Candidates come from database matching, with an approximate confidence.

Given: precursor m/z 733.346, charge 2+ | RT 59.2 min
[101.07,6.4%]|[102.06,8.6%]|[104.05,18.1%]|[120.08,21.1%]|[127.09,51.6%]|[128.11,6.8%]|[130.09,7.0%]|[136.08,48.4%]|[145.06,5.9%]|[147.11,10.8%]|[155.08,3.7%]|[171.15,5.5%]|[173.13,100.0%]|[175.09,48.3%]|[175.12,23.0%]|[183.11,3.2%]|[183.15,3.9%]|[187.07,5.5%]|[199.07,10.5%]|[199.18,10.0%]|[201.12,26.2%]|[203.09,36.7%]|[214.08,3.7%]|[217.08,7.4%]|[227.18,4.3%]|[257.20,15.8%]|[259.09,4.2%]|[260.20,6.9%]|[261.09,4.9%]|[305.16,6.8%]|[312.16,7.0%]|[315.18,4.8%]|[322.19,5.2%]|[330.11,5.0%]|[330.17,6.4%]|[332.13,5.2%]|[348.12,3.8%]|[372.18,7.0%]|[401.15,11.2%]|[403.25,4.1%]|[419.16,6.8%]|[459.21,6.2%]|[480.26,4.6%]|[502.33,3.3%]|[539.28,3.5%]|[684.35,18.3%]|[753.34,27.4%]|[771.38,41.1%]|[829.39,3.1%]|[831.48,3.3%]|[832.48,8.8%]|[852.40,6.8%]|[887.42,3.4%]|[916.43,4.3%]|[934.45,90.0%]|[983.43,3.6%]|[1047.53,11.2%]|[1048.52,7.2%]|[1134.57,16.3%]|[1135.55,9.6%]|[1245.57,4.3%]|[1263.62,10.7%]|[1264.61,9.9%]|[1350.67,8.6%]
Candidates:
- AMESIYSGFGTFR (very strong, 99%)
Calculated mass: 1464.6708 Da | Intensity explained: 71% | Protein: Xanthine/uracil/vitamin C permease (HMPREF9195_01870, A0AA87NPQ9) | Residues: 356-368 | Measured neutral mass: 1464.677 Da | Order not shown by the fragments: A1-M2, G8-F9, G10-T11
Interpreted peaks:
- y1, 175.12
- y2, 322.19
- y4, 480.26
- y6, 684.35
- y7, 771.38
- y8, 934.45
- y9, 1047.53
- y10, 1134.57
- y11, 1263.62
- b2, 203.09
- b3, 332.13
- b4, 419.16
- y2-NH3, 305.16
- y8-H2O, 916.43
- y8-NH3²⁺, 459.21
- y11-H2O, 1245.57
- b4-H2O, 401.15
- a2, 175.09
- internal SG, 145.06
- internal SI-CO, 173.13
- internal SI-H2O, 183.11
- internal ES-H2O, 199.07
- internal SI, 201.12
- internal ES, 217.08
- internal ME, 261.09
- internal ESI-H2O, 312.16
- internal MES-H2O, 330.11
- internal ESI, 330.17
- internal MES, 348.12
- immonium E, 102.06
- immonium M, 104.05
- immonium F, 120.08
- immonium Y, 136.08

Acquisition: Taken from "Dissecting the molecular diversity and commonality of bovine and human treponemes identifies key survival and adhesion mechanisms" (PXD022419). Conditions of this sample: material: cell pellet. Enzymatic digestion was performed using trypsin. Which instrument? Q Exactive.